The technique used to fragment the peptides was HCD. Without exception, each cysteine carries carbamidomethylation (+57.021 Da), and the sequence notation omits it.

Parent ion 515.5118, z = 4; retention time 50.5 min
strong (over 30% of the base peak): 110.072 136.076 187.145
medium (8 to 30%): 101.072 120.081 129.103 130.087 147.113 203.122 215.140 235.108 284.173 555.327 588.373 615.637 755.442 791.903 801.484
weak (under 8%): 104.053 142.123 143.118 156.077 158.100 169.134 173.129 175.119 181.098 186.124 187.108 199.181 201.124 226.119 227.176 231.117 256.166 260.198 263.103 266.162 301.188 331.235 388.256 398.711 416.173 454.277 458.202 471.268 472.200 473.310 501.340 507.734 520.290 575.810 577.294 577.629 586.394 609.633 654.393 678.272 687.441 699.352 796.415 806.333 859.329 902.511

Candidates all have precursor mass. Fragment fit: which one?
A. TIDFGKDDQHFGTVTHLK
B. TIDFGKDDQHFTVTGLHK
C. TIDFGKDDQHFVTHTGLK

B, sequence TIDFGKDDQHFTVTGLHK. Counting the matched b and y ions gives 10 for A, 13 for B and 11 for C.

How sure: 99%
Marked peaks: imm. Q 101.072 | imm. H 110.072 | imm. F 120.081 | y1-18 129.103 | y1-17 130.087 | y1 147.113 | internal-TV-28 173.129 | internal-GK 186.124 | a2 187.145 | internal-TV 201.124 | b2 215.140 | internal-DF-28 235.108 | internal-DF 263.103 | y2-18 266.162 | y2 284.173 | y4 454.277 | y9(2+) 520.290 | y5 555.327 | y10-17(2+) 575.810 | y15(3+) 577.294 | y15(3+) 13C 577.629 | y16(3+) 615.637 | y6 654.393 | y12(2+) 699.352 | y7 755.442 | y14(2+) 791.903 | y8 902.511